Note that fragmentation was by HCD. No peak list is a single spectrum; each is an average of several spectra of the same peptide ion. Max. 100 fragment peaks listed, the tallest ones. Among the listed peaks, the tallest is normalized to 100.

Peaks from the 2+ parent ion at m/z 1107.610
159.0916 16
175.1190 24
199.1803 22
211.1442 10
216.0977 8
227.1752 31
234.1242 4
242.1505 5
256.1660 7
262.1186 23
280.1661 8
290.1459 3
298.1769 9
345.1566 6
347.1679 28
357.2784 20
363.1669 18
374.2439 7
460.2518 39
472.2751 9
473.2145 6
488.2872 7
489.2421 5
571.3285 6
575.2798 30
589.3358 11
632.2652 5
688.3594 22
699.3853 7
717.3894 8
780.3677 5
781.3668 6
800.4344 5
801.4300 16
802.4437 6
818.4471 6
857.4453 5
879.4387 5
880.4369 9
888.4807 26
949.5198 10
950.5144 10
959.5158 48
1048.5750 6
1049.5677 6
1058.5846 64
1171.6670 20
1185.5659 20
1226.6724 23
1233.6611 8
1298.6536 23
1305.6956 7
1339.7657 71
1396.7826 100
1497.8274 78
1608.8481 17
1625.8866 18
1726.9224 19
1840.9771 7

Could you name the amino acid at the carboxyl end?
Arginine, i.e. R.

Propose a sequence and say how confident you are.
LIFNTQTGPAIVASLIDLGDR
Confidence: 99%
Runners-up: none close

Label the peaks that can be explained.
* 175.1190 = y(1)
* 199.1803 = a(2)
* 216.0977 = int NT
* 227.1752 = b(2)
* 234.1242 = int FN-CO
* 262.1186 = int FN
* 290.1459 = y(2)
* 345.1566 = int FNT-H2O
* 347.1679 = y(3)
* 363.1669 = int FNT
* 374.2439 = b(3)
* 460.2518 = y(4)
* 488.2872 = b(4)
* 571.3285 = b(5)-H2O
* 575.2798 = y(5)
* 589.3358 = b(5)
* 688.3594 = y(6)
* 699.3853 = b(6)-H2O
* 717.3894 = b(6)
* 800.4344 = b(7)-H2O
* 818.4471 = b(7)
* 857.4453 = b(8)-H2O
* 888.4807 = y(8)
* 959.5158 = y(9)
* 1058.5846 = y(10)
* 1171.6670 = y(11)
* 1339.7657 = y(13)
* 1396.7826 = y(14)
* 1497.8274 = y(15)
* 1608.8481 = y(16)-NH3
* 1625.8866 = y(16)
* 1726.9224 = y(17)
* 1840.9771 = y(18)

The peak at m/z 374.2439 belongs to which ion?
m/z 374.2439: b(3), the first 3 residues (LIF), charge 1+.

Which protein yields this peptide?
L-arabinose isomerase (araA, P08202), residues 382 to 402.

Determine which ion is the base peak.
m/z 1396.7826 is due to y(14), that is, the last 14 residues (GPAIVASLIDLGDR), charge 1+.

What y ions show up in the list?
y1, y2, y3, y4, y5, y6, y8, y9, y10, y11, y13, y14, y15, y16, y17 and y18.